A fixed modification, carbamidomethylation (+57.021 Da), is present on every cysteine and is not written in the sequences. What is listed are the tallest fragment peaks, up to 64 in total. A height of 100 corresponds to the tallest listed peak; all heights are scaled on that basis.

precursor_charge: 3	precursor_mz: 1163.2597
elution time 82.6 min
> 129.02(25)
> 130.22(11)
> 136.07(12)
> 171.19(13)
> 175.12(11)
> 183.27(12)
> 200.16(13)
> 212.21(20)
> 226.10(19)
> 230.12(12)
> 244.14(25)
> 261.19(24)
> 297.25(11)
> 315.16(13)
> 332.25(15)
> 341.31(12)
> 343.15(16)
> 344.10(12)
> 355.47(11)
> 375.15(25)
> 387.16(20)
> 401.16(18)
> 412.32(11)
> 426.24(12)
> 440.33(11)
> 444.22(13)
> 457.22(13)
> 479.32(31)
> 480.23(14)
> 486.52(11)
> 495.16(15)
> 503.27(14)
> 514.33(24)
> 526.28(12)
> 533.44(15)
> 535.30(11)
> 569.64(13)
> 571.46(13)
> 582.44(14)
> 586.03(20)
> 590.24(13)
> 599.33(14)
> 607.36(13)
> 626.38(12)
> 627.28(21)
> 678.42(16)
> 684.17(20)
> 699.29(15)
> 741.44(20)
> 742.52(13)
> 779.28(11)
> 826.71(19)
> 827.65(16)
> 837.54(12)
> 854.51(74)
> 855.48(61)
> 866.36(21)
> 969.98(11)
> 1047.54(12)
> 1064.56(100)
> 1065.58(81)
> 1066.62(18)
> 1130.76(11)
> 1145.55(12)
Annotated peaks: 136.07 = Y immonium, 171.19 = b3++, 200.16 = a2, 244.14 = y2-NH3, 261.19 = y2, 315.16 = y3-NH3, 332.25 = y3, 341.31 = b3, 479.32 = y4, 533.44 = b10++, 571.46 = b5, 582.44 = y11++, 607.36 = y5, 678.42 = y6, 741.44 = b7, 837.54 = b8-NH3, 854.51 = b8, 866.36 = y8, 1047.54 = y10-NH3 or b10-H2O, 1064.56 = y10, 1130.76 = y22++
Candidate sequences: {"KVLDDLGIPNYAGPLNSNTVQDVPTSTAQFANK": "99%"}
PTMs: none | Elemental formula: C153H243N41O52 | Theoretical neutral mass: 3486.7631 Da | Protein's organism: Salmonella phage | Neutral mass: 3486.757 Da | Order taken from the database: K1-L3, L6-G7, P9-N10, A12-D22, P24-T25, S26-T27, N32-K33

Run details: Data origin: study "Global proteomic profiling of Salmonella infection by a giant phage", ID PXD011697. Biological source: Salmonella phage SPN3US. Conditions of this sample: material: cells; medium: M9CA medium with glucose. Protease: trypsin. The data come from Orbitrap Fusion Lumos. Low-resolution MS/MS; allow 0.5 m/z on fragment masses.